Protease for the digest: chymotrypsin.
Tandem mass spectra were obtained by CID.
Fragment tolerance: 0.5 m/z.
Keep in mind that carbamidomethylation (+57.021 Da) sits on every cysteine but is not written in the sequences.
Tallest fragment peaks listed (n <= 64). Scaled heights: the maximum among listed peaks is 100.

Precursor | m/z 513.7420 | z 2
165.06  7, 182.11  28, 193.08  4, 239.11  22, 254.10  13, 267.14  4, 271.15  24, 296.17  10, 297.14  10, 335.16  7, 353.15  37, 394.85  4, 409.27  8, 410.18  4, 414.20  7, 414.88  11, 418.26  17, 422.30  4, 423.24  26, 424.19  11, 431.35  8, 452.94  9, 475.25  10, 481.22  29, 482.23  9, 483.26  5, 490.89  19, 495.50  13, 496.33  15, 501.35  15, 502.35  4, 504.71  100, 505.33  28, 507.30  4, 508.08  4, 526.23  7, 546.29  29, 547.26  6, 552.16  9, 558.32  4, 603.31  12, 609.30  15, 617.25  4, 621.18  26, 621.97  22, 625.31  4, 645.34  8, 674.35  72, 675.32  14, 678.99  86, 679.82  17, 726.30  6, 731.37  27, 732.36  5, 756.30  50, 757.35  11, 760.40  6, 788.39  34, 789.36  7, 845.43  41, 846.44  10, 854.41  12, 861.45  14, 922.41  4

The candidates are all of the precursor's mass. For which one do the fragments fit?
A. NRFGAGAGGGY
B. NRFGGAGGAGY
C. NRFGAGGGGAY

Candidate A, NRFGAGAGGGY. Matching b and y ions: 20 for A, 15 for B and 13 for C.

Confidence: 99%
Peaks accounted for: 165.06 (y(1)-NH3) | 182.11 (y(1)) | 239.11 (y(2)) | 254.10 (b(2)-NH3) | 271.15 (b(2)) | 296.17 (y(3)) | 335.16 (y(4)-H2O) | 353.15 (y(4)) | 418.26 (b(3)) | 423.24 (b(10) 2+) | 424.19 (y(5)) | 475.25 (b(4)) | 481.22 (y(6)) | 482.23 (y(6) isotope) | 504.71 (parent-H2O 2+) | 546.29 (b(5)) | 547.26 (b(5) isotope) | 552.16 (y(7)) | 603.31 (b(6)) | 609.30 (y(8)) | 674.35 (b(7)) | 675.32 (b(7) isotope) | 731.37 (b(8)) | 732.36 (b(8) isotope) | 756.30 (y(9)) | 757.35 (y(9) isotope) | 760.40 (a(9)) | 788.39 (b(9)) | 789.36 (b(9) isotope) | 845.43 (b(10)) | 846.44 (b(10) isotope)